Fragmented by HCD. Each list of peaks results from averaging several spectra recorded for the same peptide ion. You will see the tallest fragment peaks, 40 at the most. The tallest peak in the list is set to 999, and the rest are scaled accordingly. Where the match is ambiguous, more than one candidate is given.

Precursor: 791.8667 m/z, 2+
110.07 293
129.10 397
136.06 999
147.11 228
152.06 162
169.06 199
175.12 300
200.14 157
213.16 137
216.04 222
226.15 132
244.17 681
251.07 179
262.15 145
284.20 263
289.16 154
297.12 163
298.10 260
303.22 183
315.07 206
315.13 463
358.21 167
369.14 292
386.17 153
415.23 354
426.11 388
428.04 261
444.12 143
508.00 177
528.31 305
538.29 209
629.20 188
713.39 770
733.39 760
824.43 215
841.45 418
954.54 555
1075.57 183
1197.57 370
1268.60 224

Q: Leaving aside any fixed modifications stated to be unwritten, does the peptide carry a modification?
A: Yes, namely phosphorylation on Y5.

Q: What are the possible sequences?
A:
  ANEAY[Phospho]LQGQLGNPK | 0.99

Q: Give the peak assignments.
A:
147.11,y(1) +K
244.17,y(2) +P
358.21,y(3) +N
415.23,y(4) +G
528.31,y(5) +L
713.39,y(7) +GQ
841.45,y(8) +Q
954.54,y(9) +L
1197.57,y(10) +Y[Phospho]
1268.60,y(11) +A
315.13,b(3) +ANE
386.17,b(4) +A
629.20,b(5) +Y[Phospho]
129.10,y(1)-18
226.15,y(2)-18
824.43,y(8)-17
169.06,b(2)-17
297.12,b(3)-18
298.10,b(3)-17
369.14,b(4)-17
315.07,internal-AY[Phospho]
426.11,internal-EAY[Phospho]-18
444.12,internal-EAY[Phospho]
216.04,imm Y(ph)

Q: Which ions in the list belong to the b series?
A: b3, b4 and b5.

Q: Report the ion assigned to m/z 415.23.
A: m/z 415.23: y(4), the last 4 residues (GNPK), charge 1+.

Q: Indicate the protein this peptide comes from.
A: Fructose-bisphosphate aldolase class 2 (fbaA, P0AB71), residues 306 to 319.

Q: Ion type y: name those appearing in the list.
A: y1, y2, y3, y4, y5, y7, y8, y9, y10 and y11.